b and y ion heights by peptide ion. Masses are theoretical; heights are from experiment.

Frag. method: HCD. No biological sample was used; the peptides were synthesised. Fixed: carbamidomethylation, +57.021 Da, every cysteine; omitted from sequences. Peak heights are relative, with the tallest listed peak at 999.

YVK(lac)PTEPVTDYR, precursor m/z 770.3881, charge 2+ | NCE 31
175.119 69 y1
263.139 120 b2
338.182 346 y2
375.693 12 y6++
453.209 19 y3
463.255 305 b3
539.264 56 y9++
554.257 38 y4
560.308 8 b4
639.322 148 y10++
653.325 22 y5
683.332 6 b11++
750.378 263 y6
790.398 8 b6
879.421 52 y7
980.468 74 y8
1077.521 999 y9
1277.637 66 y10

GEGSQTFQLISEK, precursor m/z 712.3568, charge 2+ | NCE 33
147.113 536 y1
244.093 470 b3
276.155 173 y2
363.187 999 y3
476.271 687 y4
589.356 762 y5

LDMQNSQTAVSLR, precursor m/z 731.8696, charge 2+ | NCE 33
175.119 382 y1
229.118 336 b2
288.203 85 y2
360.159 54 b3
375.235 531 y3
474.303 213 y4
488.217 33 b4
545.341 253 y5
646.388 481 y6
774.447 296 y7
861.479 600 y8
975.522 999 y9
1103.580 261 y10
1234.621 86 y11
1349.648 112 y12

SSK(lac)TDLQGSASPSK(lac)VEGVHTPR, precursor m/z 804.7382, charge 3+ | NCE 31
175.071 154 b2
175.119 751 y1
272.172 999 y2
305.177 14 y5++
333.688 34 y6++
373.219 468 y3
375.187 663 b3
416.706 19 b7++
445.217 50 b8++
476.235 166 b4
510.278 594 y4
591.262 387 b5
609.347 108 y5
639.844 527 y11++
666.368 271 y6
683.360 186 y12++
704.346 272 b6
718.878 140 y13++
762.394 235 y14++
790.905 573 y15++
795.411 634 y7
832.405 67 b7
854.934 263 y16++
889.426 101 b8
894.479 486 y8
911.476 42 y17++
951.968 24 b18++
968.990 178 y18++
976.458 12 b9
1019.514 281 y19++
1020.498 135 b19++
1094.595 135 y9
1119.548 28 b21++
1119.572 28 y20++
1181.627 222 y10
1278.680 751 y11
1365.712 321 y12
1436.749 185 y13
1523.781 46 y14
1580.803 120 y15
1708.861 17 y16

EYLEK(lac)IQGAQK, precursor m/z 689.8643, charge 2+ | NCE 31
147.113 459 y1
293.113 529 b2
346.208 105 y3
403.230 811 y4
406.197 326 b3
422.748 82 y7++
488.753 45 b7++
531.289 505 y5
543.811 68 y9++
625.343 108 y10++
644.373 788 y6
735.356 126 b5
844.489 999 y7
973.531 629 y8
1086.615 316 y9
1232.616 13 b10

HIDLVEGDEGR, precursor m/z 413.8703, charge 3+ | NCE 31
175.119 664 y1
181.095 93 y3++
232.140 394 y2
238.609 16 y4++
240.134 122 b4++
251.150 294 b2
289.668 14 b5++
331.641 6 y6++
361.183 543 y3
366.177 491 b3
381.175 15 y7++
476.210 104 y4
479.261 999 b4
533.231 931 y5
578.330 487 b5
662.274 716 y6
707.372 42 b6
761.342 10 y7
879.421 10 b8

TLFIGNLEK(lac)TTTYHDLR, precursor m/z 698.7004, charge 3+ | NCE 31
175.119 189 y1
202.119 6 y3++
215.139 999 b2
270.648 12 y4++
288.203 488 y2
362.207 327 b3
402.704 2 y6++
403.230 151 y3
453.227 33 y7++
475.292 21 b4
503.751 46 y8++
540.289 183 y4
603.809 61 y9++
668.331 94 y10++
703.352 197 y5
724.873 70 y11++
781.894 43 y12++
804.400 157 y6
810.405 310 y13++
866.947 158 y14++
905.448 231 y7
940.481 123 y15++
1006.495 419 y8
1206.611 233 y9
1335.654 151 y10
1448.738 23 y11
1562.781 11 y12
1619.802 41 y13

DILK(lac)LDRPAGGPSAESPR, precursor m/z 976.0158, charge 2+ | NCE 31
175.119 124 y1
229.118 87 b2
272.172 93 y2
342.202 9 b3
359.204 226 y3
488.246 24 y4
542.318 62 b4
559.283 23 y5
591.305 999 y12++
648.818 4 y13++
655.403 53 b5
705.360 23 y14++
743.368 48 y7
770.429 7 b6
800.390 47 y8
805.418 37 y15++
857.411 50 y9
861.960 23 y16++
918.502 319 y17++
926.531 74 b7
1023.583 12 b8
1025.501 125 y11
1094.620 22 b9
1151.642 2 b10
1181.602 28 y12
1208.663 6 b11
1296.629 2 y13
1463.785 5 b14
1592.828 109 b15
1609.829 8 y15
1679.860 64 b16